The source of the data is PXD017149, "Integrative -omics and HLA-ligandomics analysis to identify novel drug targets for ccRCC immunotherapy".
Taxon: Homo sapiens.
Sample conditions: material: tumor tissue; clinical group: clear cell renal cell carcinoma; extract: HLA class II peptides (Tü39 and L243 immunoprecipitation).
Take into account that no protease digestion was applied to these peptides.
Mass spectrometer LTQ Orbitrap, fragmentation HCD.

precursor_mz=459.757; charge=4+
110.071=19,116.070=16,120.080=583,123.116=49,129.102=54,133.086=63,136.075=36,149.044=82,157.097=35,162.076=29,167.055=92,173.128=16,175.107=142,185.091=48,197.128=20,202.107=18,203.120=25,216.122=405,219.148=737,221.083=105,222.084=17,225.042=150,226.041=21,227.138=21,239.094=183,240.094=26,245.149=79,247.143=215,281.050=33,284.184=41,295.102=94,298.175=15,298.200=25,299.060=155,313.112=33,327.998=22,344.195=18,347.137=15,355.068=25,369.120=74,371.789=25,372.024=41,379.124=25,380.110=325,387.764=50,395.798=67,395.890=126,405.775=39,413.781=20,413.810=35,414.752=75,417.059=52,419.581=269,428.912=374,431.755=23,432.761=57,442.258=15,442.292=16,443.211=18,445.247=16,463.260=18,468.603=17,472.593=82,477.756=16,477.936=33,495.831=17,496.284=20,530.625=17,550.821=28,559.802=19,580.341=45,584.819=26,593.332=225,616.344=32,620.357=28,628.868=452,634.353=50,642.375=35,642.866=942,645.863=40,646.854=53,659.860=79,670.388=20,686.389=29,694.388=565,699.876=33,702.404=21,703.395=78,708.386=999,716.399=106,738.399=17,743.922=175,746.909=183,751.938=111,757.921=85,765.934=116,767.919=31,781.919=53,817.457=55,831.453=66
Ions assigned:
175.107,y2
646.854,y12++
703.395,y13++
746.909,y14++
530.625,y15+++
247.143,b2
344.195,b3
716.399,b13++
477.936,b13+++
765.934,b14++
831.453,b15++
157.097,y2-H2O
738.399,y14-NH3++
219.148,a2
298.175,int(PSI)
110.071,Imm-H
120.080,Imm-F
Best candidate: VFPSIVGRPRHQGVMVG
ID confidence: 90%
Elemental formula: C82H134N26O20S
Monoisotopic mass: 1834.9988 Da
Cleavages seen: 7 of 16
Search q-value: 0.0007
Order taken from the database: V1-F2, V6-G13, V16-G17